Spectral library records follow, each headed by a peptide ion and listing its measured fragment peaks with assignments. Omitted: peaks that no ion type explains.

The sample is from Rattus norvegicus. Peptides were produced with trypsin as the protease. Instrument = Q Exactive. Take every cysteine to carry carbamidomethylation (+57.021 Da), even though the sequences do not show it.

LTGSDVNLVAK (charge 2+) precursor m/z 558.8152
129.1028 46 y1-18
130.0868 15 y1-17
147.1132 32 y1
187.1434 100 a2
197.1296 14 b2-18
201.1225 32 y2-17
215.1395 54 b2
218.1498 26 y2
254.1500 14 b3-18
317.2177 18 y3
544.3391 23 y5
643.4091 16 y6
845.4585 17 y8
902.4873 88 y9
1003.5485 35 y10
Estimated probability: 0.99

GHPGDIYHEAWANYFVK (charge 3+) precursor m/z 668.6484
120.0805 36 imm. F
129.1027 23 y1-18
130.0867 10 y1-17
136.0752 27 imm. Y
147.1131 21 y1
159.0910 7 imm. W
167.0927 49 a2
195.0869 100 b2
246.1815 10 y2
270.1092 21 PGD internal
393.2512 8 y3
683.3118 10 PGDIYH internal
740.3373 5 b7
741.3875 6 y6
905.4344 9 y15^2+
927.4846 7 y7
998.5199 9 y8
1127.5505 7 y9
1264.6127 7 y10
Estimated probability: 0.99

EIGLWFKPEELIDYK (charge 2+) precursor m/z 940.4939
129.1026 55 y1-18
130.0865 22 y1-17
136.0751 26 imm. Y
147.1130 37 y1
159.0909 42 imm. W
215.1391 47 a2
225.1223 24 b2-18
243.1326 16 b2
259.0910 30 EE internal
282.1457 20 b3-18
300.1521 46 b3
310.1755 100 y2
356.1459 17 PEE internal
357.1930 18 GLW internal
385.2462 22 a4
395.2304 15 b4-18
413.2414 22 b4
425.2027 39 y3
469.2269 22 PEEL internal
581.3063 18 b5-18
582.3170 16 PEELI internal
599.3170 16 b5
1006.5022 75 y8
1134.6200 27 y9
1281.6804 27 y10
1467.7538 17 y11
Estimated probability: 0.99

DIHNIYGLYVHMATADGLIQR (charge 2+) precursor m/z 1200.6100
175.1180 28 y1
252.1091 28 HN internal
348.1637 17 b3-18
366.1768 64 b3
480.2236 100 b4
586.3619 96 y5
593.3063 67 b5
756.3651 24 b6
813.3789 16 b7
873.4623 14 y8
926.4641 19 b8
944.5090 22 y9
1075.5415 19 y10
1089.5341 21 b9
1170.5835 27 b10-18
1212.6067 55 y11
1311.6732 30 y12
1474.7648 33 y13
1644.8771 35 y15
1807.9050 47 y16
Estimated probability: 0.99

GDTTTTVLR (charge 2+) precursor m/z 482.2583
158.0922 9 y1-17
173.0550 18 b2
173.1286 16 TV-28 internal
175.1186 41 y1
201.1226 14 TV internal
256.0909 13 b3-18
271.1780 9 y2-17
274.1026 9 b3
288.2040 19 y2
357.1349 8 b4-18
387.2698 20 y3
488.3237 56 y4
589.3662 100 y5
690.4156 53 y6
791.4528 18 y7
Estimated probability: 0.99

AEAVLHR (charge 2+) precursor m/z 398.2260
158.0924 15 y1-17
173.0917 79 a2
175.1187 99 y1
201.0874 68 b2
272.1225 30 b3
295.1503 13 y2-17
312.1755 28 y2
425.2614 67 y3
524.3309 38 y4
595.3748 100 y5
Estimated probability: 0.99